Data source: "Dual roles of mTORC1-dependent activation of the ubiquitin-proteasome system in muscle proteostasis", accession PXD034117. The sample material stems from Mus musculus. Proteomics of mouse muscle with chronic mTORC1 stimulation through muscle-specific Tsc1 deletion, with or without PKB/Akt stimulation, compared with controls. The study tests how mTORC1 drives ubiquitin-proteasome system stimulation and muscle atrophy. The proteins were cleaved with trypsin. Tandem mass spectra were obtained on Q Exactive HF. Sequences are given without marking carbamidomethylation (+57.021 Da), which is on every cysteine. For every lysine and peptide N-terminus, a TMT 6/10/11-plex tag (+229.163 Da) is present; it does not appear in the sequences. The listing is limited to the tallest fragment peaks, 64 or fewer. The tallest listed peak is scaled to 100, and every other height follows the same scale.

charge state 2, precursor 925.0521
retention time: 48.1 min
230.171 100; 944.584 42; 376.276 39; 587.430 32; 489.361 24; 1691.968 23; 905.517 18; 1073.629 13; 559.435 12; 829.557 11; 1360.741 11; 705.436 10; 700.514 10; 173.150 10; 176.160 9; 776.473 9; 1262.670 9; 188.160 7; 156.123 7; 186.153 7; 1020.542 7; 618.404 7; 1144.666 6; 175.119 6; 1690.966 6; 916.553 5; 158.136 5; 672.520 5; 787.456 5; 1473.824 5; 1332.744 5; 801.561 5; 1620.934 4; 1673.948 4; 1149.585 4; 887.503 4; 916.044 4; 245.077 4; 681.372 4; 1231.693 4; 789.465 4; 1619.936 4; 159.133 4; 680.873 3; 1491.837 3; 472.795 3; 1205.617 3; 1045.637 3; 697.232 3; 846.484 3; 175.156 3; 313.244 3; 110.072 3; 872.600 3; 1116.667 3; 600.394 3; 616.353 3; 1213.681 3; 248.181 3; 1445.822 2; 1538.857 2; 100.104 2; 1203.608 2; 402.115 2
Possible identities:
* ELKDAESEIK (likely)
Precursor neutral mass: 1848.090 Da
Ions assigned:
230.171 100 = whole tag; 944.584 42 = b4; 376.276 39 = y1; 587.430 32 = ?; 489.361 24 = y2; 1691.968 23 = ?; 905.517 18 = y6; 1073.629 13 = ?; 559.435 12 = ?; 829.557 11 = b3; 1360.741 11 = b8; 705.436 10 = y4; 700.514 10 = ?; 173.150 10 = ?; 176.160 9 = ?; 776.473 9 = ?; 1262.670 9 = ?; 188.160 7 = ?; 156.123 7 = ?; 186.153 7 = ?; 1020.542 7 = y7; 618.404 7 = y3; 1144.666 6 = b6; 175.119 6 = ?; 1690.966 6 = ?; 916.553 5 = parent-H2O++ 13C; 158.136 5 = ?; 672.520 5 = ?; 787.456 5 = ?; 1473.824 5 = b9; 1332.744 5 = a8; 801.561 5 = a3; 1620.934 4 = ?; 1673.948 4 = ?; 1149.585 4 = ?; 887.503 4 = y6-H2O; 916.044 4 = parent-H2O++; 245.077 4 = ?; 681.372 4 = b8++ 13C; 1231.693 4 = b7; 789.465 4 = ?; 1619.936 4 = ?; 159.133 4 = ?; 680.873 3 = b8++; 1491.837 3 = ?; 472.795 3 = ?; 1205.617 3 = ?; 1045.637 3 = ?; 697.232 3 = ?; 846.484 3 = ?; 175.156 3 = ?; 313.244 3 = ?; 110.072 3 = ?; 872.600 3 = ?; 1116.667 3 = a6; 600.394 3 = y3-H2O; 616.353 3 = b7++; 1213.681 3 = b7-H2O; 248.181 3 = ?; 1445.822 2 = a9; 1538.857 2 = ?; 100.104 2 = ?; 1203.608 2 = ?; 402.115 2 = ?